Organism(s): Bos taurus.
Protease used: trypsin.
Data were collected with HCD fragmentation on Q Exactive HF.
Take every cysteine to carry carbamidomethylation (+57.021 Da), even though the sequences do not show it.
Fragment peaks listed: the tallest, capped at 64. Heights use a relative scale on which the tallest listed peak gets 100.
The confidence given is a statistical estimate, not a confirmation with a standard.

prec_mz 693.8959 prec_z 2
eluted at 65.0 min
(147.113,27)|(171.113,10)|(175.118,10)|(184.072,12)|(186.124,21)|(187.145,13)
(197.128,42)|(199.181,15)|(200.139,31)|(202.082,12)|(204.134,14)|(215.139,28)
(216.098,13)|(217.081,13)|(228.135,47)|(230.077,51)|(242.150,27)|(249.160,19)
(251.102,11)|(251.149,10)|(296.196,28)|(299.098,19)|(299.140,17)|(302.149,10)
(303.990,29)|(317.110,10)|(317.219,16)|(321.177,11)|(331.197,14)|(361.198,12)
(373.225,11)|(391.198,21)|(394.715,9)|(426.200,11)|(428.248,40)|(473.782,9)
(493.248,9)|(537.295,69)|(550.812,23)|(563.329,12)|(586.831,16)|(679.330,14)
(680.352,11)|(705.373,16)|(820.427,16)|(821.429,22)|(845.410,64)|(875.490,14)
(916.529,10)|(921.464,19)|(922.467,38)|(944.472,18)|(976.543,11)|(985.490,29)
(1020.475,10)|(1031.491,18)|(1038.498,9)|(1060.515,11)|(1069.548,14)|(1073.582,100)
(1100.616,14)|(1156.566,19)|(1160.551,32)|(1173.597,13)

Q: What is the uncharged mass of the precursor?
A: 1385.777 Da, the result of (m/z minus 1.00728) times 2.

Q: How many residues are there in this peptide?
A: A total of 14 residues.

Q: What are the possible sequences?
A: LTVPTGLSVTSPSK [0.99]

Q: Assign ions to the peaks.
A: 147.113 = y1+, 187.145 = a2+, 197.128 = b2-H2O+, 215.139 = b2+, 296.196 = b3-H2O+, 331.197 = y3+, 537.295 = y11++, 586.831 = y12++, 705.373 = y7+, 875.490 = y9+, 1073.582 = y11+
Looks chimeric with: NDSFTTCIELGK (2+), giving 204.134 = y2+, 230.077 = b2+, 317.110 = b3+, 317.219 = y3+, 820.427 = y7+, 921.464 = y8+